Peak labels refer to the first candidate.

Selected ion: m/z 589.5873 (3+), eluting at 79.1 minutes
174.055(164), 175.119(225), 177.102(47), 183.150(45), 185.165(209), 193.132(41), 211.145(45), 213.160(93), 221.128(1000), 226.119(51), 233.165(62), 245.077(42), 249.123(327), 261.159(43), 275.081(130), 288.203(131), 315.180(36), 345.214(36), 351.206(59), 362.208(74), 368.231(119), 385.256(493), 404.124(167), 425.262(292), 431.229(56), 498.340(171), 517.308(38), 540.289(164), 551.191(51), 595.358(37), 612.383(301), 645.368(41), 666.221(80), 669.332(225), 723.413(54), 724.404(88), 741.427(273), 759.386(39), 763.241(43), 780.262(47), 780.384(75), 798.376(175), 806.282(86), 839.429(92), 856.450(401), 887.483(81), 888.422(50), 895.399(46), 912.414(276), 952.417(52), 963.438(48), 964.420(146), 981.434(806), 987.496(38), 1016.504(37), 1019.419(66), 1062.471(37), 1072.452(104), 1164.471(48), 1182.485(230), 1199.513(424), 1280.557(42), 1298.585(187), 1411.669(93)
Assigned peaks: 385.256 (y3), 856.450 (y7), 612.383 (y5), 741.427 (y6), 175.119 (y1), 498.340 (y4), 404.124 (b3), 288.203 (y2), 275.081 (b2), 368.231 (y3-NH3), 839.429 (y7-NH3), 724.404 (y6-NH3), 666.221 (b5), 362.208 (y6-H2O(2+)), 723.413 (y6-H2O), 551.191 (b4), 780.262 (b6), 763.241 (b6-NH3), 193.132 (y3(2+)), 987.496 (y8), 595.358 (y5-NH3)
Top candidate: NC[+57.0215]EFDNMDENLPIR
Confidence in the match: secure
Modifications: carbamidomethylation on C2
Elemental formula: C72H111N21O27S2
Precursor mass error: +0.1 ppm
Intensity explained: 33%
Cleavages seen: 12 of 13
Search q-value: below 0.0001
Measured neutral mass: 1765.740 Da

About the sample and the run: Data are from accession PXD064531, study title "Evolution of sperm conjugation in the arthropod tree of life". Protease for the digest: trypsin. Instrument = Orbitrap Fusion Lumos.